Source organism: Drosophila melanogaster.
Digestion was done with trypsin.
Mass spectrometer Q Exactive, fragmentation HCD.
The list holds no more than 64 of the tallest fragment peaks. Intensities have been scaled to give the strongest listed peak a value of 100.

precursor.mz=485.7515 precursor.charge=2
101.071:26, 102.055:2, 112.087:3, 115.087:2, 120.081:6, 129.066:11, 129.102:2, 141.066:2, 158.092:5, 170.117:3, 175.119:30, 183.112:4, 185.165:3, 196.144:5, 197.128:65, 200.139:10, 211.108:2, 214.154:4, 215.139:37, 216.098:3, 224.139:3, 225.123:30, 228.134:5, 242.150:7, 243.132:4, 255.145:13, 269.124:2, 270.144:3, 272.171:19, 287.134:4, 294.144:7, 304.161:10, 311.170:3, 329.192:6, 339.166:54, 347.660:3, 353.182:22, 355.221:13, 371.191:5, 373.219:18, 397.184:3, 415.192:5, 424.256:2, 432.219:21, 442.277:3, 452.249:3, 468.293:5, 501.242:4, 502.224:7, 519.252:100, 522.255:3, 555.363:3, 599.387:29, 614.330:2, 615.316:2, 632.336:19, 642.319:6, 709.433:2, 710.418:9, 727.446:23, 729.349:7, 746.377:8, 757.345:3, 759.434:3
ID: [Gln->pyro-Glu]-QLNLSQER - very strong
Modified residues: cyclisation to pyroglutamate on the N-terminus
Calculated mass: 969.4880 Da
Precursor mass error: +0.5 ppm
Bond coverage: 6 of 7
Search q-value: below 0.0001
Identified fragments: 175.119 y1, 304.161 y2, 432.219 y3, 519.252 y4, 632.336 y5, 746.377 y6, 225.123 b2, 339.166 b3, 452.249 b4, 158.092 y1-NH3, 287.134 y2-NH3, 415.192 y3-NH3, 501.242 y4-H2O, 502.224 y4-NH3, 614.330 y5-H2O, 729.349 y6-NH3, 522.255 b5-NH3, 197.128 a2, 311.170 a3, 424.256 a4, 200.139 internal LN-CO, 216.098 internal SQ, 228.134 internal LN, 101.071 imm(Q), 102.055 imm(E), 112.087 imm(R-NH3)